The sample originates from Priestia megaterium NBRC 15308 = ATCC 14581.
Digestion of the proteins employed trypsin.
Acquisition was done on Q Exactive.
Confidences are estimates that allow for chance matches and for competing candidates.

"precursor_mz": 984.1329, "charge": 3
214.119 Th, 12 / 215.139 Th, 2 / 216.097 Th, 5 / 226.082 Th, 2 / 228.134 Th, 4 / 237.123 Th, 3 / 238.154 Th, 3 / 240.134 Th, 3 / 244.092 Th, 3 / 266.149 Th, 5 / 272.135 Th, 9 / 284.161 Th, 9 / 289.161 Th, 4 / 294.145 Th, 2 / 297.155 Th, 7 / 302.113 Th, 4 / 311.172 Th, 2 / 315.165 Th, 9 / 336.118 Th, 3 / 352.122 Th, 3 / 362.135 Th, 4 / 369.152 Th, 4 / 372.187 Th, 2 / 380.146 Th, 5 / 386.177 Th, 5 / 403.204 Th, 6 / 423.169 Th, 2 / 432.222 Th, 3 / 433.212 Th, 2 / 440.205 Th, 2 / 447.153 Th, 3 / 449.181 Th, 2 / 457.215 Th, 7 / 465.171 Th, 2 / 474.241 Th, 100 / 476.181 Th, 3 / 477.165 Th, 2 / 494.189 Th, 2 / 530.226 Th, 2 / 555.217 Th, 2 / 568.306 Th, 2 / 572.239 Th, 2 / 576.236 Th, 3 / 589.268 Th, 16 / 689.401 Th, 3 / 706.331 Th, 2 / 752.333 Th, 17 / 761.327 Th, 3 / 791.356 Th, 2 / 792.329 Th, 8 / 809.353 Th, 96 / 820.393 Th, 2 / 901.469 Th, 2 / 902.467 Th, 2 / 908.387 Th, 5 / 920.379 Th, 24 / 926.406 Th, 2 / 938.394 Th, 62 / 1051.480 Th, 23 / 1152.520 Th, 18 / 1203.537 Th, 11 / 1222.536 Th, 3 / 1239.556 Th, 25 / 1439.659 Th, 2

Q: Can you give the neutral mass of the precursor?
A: 2949.377 Da. Working: subtract the proton mass 1.00728 from the m/z, then multiply by 3.

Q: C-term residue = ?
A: Arginine, written R.

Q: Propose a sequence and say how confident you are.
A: VNTYDWFKENLTSLSTIEGYDANNR [secure]

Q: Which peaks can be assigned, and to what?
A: b_2 214.119; internal LT 215.139; internal NT 216.097; internal EN-18 226.082; internal NL 228.134; internal EN 244.092; y_2-17 272.135; y_2 289.161; b_3-18 297.155; internal DW 302.113; b_3 315.165; internal GYD 336.118; internal TYD-18 362.135; internal KEN 372.187; internal TYD 380.146; y_3-17 386.177; y_3 403.204; internal DWF 449.181; y_4-17 457.215; y_4 474.241; internal NTYD 494.189; y_5-17 572.239; y_5 589.268; y_6 752.333; b_6-18 761.327; y_7-17 792.329; y_7 809.353; b_7-18 908.387; y_8-18 920.379; b_7 926.406; y_8 938.394; y_9 1051.480; y_10 1152.520; y_11-17 1222.536; y_11 1239.556

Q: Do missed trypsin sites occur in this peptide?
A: Missed sites: 1, after K8.